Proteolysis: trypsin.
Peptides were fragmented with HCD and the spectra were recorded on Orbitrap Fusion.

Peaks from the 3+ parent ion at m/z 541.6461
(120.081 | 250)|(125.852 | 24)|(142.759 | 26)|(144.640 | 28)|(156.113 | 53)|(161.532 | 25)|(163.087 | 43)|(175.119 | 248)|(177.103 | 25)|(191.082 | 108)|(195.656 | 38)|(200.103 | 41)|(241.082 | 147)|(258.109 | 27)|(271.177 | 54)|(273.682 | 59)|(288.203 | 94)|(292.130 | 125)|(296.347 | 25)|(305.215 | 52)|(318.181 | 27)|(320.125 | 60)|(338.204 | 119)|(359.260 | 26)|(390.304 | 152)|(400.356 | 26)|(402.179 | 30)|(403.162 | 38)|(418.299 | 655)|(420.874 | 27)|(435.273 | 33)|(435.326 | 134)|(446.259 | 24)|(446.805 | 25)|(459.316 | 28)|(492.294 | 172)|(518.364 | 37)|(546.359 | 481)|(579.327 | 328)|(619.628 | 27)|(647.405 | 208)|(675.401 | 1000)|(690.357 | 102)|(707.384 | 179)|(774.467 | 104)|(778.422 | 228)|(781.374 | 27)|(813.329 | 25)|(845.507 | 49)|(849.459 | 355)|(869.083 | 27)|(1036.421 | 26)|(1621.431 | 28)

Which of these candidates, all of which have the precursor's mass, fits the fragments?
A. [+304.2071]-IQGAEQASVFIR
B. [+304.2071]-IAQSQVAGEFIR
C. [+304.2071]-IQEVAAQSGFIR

Result: C, [+304.2071]-IQEVAAQSGFIR. Tally of matched b and y ions: 5 for A, 4 for B and 13 for C.

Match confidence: 99%
Assigned peaks: 175.119 (y1) | 288.203 (y2) | 435.273 (y3) | 492.294 (y4) | 579.327 (y5) | 707.384 (y6) | 778.422 (y7) | 849.459 (y8) | 418.299 (b1) | 546.359 (b2) | 675.401 (b3) | 774.467 (b4) | 845.507 (b5) | 271.177 (y2-NH3) | 690.357 (y6-NH3) | 390.304 (a1) | 518.364 (a2) | 647.405 (a3) | 200.103 (internal-AQ) | 258.109 (internal-QE) | 292.130 (internal-SGF) | 318.181 (internal-GFI) | 120.081 (imm F) | 305.215 (cleaved tag)